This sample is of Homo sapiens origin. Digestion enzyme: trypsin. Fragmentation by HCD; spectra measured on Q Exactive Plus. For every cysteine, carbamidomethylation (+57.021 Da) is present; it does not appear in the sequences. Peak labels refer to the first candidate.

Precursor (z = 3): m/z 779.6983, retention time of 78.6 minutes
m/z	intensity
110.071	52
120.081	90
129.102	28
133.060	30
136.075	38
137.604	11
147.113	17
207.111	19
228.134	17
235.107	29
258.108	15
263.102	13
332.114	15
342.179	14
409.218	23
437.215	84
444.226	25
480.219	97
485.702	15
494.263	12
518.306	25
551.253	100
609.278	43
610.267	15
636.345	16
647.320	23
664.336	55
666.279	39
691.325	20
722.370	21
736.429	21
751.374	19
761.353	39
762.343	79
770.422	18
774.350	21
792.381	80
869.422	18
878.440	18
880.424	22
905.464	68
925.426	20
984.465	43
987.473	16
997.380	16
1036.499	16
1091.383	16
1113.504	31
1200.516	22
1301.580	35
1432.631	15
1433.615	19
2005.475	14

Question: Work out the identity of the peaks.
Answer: imm. F = 120.081, b6 = 792.381, b7 = 905.464, y8 = 984.465, y5 = 609.278, y11 = 1301.580, y9 = 1113.504, y1-H2O = 129.102, b7-H2O 2+ = 444.226, y6 = 722.370, b5 = 691.325, y1 = 147.113, b8 = 1036.499, y12 = 1432.631, y4 = 494.263

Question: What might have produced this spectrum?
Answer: RNIFCTIMTSEDFLDAFEK
Estimated confidence: firm, 99%
Close rivals: none close